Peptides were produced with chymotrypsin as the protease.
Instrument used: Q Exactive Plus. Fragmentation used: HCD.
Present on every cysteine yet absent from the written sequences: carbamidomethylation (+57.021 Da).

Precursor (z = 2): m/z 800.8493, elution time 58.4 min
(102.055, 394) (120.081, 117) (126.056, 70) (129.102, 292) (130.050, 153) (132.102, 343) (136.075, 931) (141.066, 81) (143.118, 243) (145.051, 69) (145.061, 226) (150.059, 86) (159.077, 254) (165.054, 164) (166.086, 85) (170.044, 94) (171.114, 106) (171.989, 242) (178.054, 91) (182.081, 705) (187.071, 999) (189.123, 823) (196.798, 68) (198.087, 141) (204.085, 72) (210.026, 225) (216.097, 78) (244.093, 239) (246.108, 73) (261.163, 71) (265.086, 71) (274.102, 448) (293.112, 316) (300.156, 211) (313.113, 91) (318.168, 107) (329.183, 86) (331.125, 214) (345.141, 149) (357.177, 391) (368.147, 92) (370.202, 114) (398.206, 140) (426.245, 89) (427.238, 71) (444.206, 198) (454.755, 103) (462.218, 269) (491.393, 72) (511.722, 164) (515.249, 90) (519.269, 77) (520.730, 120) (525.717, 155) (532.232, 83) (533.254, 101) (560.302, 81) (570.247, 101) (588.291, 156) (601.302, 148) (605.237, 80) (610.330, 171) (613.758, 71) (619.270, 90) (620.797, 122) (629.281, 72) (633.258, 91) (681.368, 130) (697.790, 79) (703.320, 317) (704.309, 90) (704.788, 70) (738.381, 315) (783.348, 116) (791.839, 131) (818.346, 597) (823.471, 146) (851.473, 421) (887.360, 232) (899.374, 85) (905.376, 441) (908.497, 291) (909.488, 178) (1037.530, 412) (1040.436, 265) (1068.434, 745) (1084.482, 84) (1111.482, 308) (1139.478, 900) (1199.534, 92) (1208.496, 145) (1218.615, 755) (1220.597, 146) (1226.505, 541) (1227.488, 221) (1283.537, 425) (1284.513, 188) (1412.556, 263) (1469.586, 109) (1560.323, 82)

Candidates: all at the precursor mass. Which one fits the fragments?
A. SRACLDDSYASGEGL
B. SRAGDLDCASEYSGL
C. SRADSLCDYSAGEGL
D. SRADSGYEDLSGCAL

Which one? A, SRACLDDSYASGEGL. In terms of matched b and y ions, the counts are 18 for A, 4 for B, 12 for C and 3 for D.

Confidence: 0.99
Fragment assignments: 132.102 is y1+ | 189.123 is y2+ | 318.168 is y3+ | 462.218 is y5+ | 533.254 is y6+ | 783.348 is y8+ | 588.291 is b5+ | 703.320 is b6+ | 818.346 is b7+ | 905.376 is b8+ | 1068.434 is b9+ | 1139.478 is b10+ | 570.247 is b10++ | 1226.505 is b11+ | 613.758 is b11++ | 1283.537 is b12+ | 1412.556 is b13+ | 1469.586 is b14+ | 171.114 is y2-H2O+ | 300.156 is y3-H2O+ | 357.177 is y4-H2O+ | 444.206 is y5-H2O+ | 515.249 is y6-H2O+ | 887.360 is b8-H2O+ | 525.717 is b9-H2O++ | 1208.496 is b11-H2O+ | 605.237 is b11-NH3++ | 633.258 is b12-H2O++ | 697.790 is b13-H2O++ | 1111.482 is a10+ | 791.839 is parent-H2O++ | 141.066 is int AS-H2O | 145.061 is int SG | 159.077 is int AS | 187.071 is int GE | 198.087 is int ASG-H2O | 216.097 is int ASG | 244.093 is int GEG | 274.102 is int SGE | 331.125 is int SGEG | 345.141 is int ASGE | 102.055 is imm E | 136.075 is imm Y